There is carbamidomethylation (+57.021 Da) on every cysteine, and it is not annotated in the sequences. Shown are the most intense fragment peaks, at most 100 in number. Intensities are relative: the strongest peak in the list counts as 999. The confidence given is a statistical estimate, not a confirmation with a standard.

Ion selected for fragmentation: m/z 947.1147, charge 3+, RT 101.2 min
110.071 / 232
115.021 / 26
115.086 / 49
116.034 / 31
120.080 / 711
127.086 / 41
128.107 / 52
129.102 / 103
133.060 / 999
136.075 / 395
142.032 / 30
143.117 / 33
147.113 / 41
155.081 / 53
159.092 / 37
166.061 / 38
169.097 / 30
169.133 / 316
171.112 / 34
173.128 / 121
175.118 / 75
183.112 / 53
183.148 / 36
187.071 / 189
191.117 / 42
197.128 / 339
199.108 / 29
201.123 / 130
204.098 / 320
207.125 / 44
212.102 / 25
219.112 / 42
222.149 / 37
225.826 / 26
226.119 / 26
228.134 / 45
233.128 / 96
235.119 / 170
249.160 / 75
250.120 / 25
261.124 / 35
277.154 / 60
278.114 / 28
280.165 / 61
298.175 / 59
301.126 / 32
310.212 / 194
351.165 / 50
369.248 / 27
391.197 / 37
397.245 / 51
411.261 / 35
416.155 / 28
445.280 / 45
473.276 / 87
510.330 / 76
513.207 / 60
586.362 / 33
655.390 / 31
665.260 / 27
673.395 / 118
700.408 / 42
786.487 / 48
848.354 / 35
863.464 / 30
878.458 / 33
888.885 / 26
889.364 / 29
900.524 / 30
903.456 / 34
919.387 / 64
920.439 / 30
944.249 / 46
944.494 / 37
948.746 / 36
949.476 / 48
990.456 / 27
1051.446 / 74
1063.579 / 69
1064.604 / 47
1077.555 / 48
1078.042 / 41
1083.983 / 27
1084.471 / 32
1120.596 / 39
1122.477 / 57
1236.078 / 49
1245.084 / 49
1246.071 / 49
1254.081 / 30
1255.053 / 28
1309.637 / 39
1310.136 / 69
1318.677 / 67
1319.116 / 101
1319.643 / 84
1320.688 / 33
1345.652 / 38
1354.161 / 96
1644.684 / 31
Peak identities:
133.060  y1
204.098  y2
351.165  y3
1051.446  y9
1122.477  y10
888.885  y16(2+)
1083.983  y19(2+)
201.123  b2
298.175  b3
397.245  b4
510.330  b5
673.395  b6
786.487  b7
900.524  b8
1063.579  b9
1120.596  b10
1245.084  b22(2+)
1354.161  b24(2+)
116.034  y1-17
187.071  y2-17
183.112  b2-18
280.165  b3-18
655.390  b6-18
1236.078  b22-18(2+)
1309.637  b23-18(2+)
1345.652  b24-17(2+)
173.128  a2
369.248  a4
127.086  internal GP-28
155.081  internal GP
169.097  internal AP
169.133  internal PV-28
171.112  internal TP-28
191.117  internal FA-28
197.128  internal PV
199.108  internal TP
207.125  internal PH-28
219.112  internal FA
228.134  internal LN
233.128  internal PY-28
235.119  internal PH
249.160  internal LY-28
250.120  internal NY-28
261.124  internal PY
277.154  internal LY
278.114  internal NY
310.212  internal PVL
391.197  internal YLN
411.261  internal TPVL
416.155  internal HYD
473.276  internal PVLY
513.207  internal PHYD
586.362  internal PVLYL
110.071  imm(H)
120.080  imm(F)
136.075  imm(Y)
1310.136  b23-18(2+)+i
Proposed sequence: VTPVLYLNYGPYSSYAPHYDSTFAN (confidence 90%)
PTMs: none
Molecular formula: C134H183N29O40
Calculated mass: 2838.3177 Da
Error: +1.6 ppm
Share of listed intensity explained: 78%
Bonds covered: 14 of 24
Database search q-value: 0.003
Protein: Bromodomain-containing protein 7 (BRD7, Q9NPI1)
Residues: 396-420
Measured neutral mass: 2838.322 Da
Termini: one end was not made by the enzyme
Residues whose order the peaks leave open: V1-T2, P11-Y15, P17-T22

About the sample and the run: Sample: Homo sapiens. Conditions of this sample: strain: Expi293F; material: purified recombinant PBAF complex bound to acetylated nucleosome; treatment: DSS cross-linking with ADP-BeF3. Cleavage enzyme: trypsin. These are HCD spectra acquired on Q Exactive.